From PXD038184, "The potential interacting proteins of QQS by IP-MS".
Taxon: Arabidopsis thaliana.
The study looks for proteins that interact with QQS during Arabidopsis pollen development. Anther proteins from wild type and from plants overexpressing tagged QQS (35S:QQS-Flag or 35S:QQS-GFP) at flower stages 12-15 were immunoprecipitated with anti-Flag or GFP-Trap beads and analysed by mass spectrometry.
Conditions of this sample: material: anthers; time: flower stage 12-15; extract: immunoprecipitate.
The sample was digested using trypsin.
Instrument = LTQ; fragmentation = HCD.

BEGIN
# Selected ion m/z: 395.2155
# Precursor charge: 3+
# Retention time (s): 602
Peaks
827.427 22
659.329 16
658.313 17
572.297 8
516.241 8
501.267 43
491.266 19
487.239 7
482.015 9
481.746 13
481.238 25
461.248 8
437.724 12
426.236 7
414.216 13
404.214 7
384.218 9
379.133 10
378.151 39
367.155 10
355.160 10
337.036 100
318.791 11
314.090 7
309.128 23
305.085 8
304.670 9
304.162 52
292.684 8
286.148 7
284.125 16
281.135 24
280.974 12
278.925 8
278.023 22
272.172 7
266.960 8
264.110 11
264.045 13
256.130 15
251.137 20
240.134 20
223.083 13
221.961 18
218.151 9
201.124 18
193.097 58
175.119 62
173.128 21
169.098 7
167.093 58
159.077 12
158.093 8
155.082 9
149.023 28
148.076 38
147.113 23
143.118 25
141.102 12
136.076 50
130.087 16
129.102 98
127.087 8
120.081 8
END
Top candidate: VEKPASAPE(cam)AK
ID confidence: tentative, 40%
Lower-ranked matches: anything else, tentative, 60%
Neutral mass: 1182.625 Da
Labelled peaks:
147.113  y1
218.151  y2
404.214  y3
501.267  y4
251.137  y4^2+
659.329  y6
827.427  y8
414.216  y8^2+
129.102  y1-H2O
130.087  y1-NH3
201.124  a2